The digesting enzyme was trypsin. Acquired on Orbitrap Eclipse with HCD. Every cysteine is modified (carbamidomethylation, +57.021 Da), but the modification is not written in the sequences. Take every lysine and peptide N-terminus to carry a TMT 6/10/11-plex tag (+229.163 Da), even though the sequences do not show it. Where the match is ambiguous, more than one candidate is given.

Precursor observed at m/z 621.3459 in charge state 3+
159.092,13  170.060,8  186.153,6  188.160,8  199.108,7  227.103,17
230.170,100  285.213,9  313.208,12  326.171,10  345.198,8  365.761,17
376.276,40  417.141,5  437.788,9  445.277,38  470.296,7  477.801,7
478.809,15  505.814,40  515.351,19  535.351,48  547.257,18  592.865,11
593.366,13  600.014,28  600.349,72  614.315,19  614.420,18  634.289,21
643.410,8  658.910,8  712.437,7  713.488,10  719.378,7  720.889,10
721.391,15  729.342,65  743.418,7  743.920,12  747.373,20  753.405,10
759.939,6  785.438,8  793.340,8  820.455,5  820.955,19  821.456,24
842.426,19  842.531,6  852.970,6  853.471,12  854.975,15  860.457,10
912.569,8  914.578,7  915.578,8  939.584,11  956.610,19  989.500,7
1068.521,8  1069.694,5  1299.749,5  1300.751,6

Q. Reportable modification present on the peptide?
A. Reportable modification: yes; oxidation on M1.

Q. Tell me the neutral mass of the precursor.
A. 1861.016 Da, which is the difference m/z − 1.00728 multiplied by 3.

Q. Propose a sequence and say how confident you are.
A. M(ox)WDDLPEVVRK 0.99

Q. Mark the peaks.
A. {"intact tag": 230.170, "b4-CH4SO": 729.342, "y7^2": 535.351, "y1": 376.276, "prec-CH4SO^3": 600.014, "b3-CH4SO": 614.315, "y2-NH3": 515.351, "b5-CH4SO": 842.426, "y6": 956.610, "y3-NH3": 614.420, "y4^2": 365.761, "y6^2": 478.809, "Imm-W": 159.092, "y8^2 13C": 593.366, "y10^2 13C": 743.920, "y6-NH3": 939.584, "y8^2": 592.865, "y4-NH3": 713.488, "internal DLP": 326.171, "b4": 793.340, "b7-CH4SO": 1068.521, "y10^2": 743.418, "y6-NH3^2": 470.296, "y5-NH3": 842.531, "y9 13C": 1300.751, "internal WDD": 417.141, "y7": 1069.694, "y9": 1299.749}
Likely co-fragmented peptide: DSDSILETLQRK (3+), giving b3 547.257, b4 634.289, b5 747.373, b6 860.457, b7 989.500